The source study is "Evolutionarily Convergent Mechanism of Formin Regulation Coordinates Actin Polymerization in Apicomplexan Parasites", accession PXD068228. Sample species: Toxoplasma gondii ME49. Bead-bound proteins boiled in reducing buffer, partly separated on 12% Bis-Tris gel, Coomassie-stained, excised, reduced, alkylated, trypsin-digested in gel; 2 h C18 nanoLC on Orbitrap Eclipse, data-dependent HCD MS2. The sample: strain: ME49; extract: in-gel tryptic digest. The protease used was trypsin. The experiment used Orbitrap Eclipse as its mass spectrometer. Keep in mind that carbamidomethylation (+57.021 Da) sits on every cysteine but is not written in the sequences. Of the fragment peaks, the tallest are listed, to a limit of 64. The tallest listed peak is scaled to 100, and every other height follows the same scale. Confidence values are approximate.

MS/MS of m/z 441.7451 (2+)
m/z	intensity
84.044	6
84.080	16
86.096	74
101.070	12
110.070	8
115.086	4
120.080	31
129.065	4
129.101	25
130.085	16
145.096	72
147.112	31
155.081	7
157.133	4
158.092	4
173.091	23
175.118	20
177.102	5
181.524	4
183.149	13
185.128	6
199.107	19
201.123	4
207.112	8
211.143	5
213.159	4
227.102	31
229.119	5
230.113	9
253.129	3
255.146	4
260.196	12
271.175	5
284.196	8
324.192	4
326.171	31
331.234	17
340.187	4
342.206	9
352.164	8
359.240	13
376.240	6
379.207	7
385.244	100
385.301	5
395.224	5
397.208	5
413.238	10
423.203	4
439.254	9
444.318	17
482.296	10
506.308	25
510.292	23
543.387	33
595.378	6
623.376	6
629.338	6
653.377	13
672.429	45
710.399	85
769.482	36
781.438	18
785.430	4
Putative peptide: TAGFFALR
ID confidence: 99%
Close rivals: none in contention
Modified residues: none
Calculated monoisotopic mass: 881.4759 Da
Intensity explained: 39%
Bond coverage: 6 of 7
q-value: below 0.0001
Protein's organism: Toxoplasma gondii
Labelled peaks:
- 175.118: y1
- 359.240: y3
- 506.308: y4
- 653.377: y5
- 710.399: y6
- 781.438: y7
- 173.091: b2
- 230.113: b3
- 158.092: y1-NH3
- 271.175: y2-NH3
- 155.081: b2-H2O
- 145.096: a2
- 352.164: int GFF
- 423.203: int AGFF
- 86.096: Imm-L/I
- 120.080: Imm-F